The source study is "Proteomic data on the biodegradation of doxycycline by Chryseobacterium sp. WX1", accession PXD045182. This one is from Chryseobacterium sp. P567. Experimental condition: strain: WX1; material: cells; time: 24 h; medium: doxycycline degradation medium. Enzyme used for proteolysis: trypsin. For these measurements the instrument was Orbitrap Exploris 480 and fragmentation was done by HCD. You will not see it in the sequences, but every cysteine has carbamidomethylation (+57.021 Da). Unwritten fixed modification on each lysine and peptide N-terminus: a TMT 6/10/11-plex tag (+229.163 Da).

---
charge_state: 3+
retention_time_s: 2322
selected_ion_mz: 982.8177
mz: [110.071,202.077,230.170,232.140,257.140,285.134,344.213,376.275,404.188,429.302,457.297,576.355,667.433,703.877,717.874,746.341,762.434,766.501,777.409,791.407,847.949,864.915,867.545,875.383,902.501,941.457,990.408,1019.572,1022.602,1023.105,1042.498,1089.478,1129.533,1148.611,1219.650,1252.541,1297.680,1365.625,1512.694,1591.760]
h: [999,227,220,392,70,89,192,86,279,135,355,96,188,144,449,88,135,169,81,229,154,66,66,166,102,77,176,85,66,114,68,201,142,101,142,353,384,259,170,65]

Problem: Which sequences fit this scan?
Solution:
- NIPLVTDEGEHFLYVDEVQDGDGR (0.99)

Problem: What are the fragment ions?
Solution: 232.140 y2+; 404.188 y4+; 746.341 y7+; 875.383 y8+; 990.408 y9+; 1089.478 y10+; 1252.541 y11+; 1365.625 y12+; 1512.694 y13+; 344.213 b1+; 457.297 b2+; 667.433 b4+; 766.501 b5+; 867.545 b6+; 1297.680 b10+; 717.874 b11++; 791.407 b12++; 847.949 b13++; 429.302 a2+; 257.140 internal-HF-CO; 285.134 internal-HF; 110.071 immonium H; 230.170 cleaved tag

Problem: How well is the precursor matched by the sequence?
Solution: Theory gives m/z 982.8155; the error is then +2.3 ppm.

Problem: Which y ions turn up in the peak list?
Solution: y2, y4, y7, y8, y9, y10, y11, y12 and y13.

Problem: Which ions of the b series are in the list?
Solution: b1, b2, b4, b5, b6, b10, b11, b12 and b13.

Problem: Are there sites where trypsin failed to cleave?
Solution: No missed sites.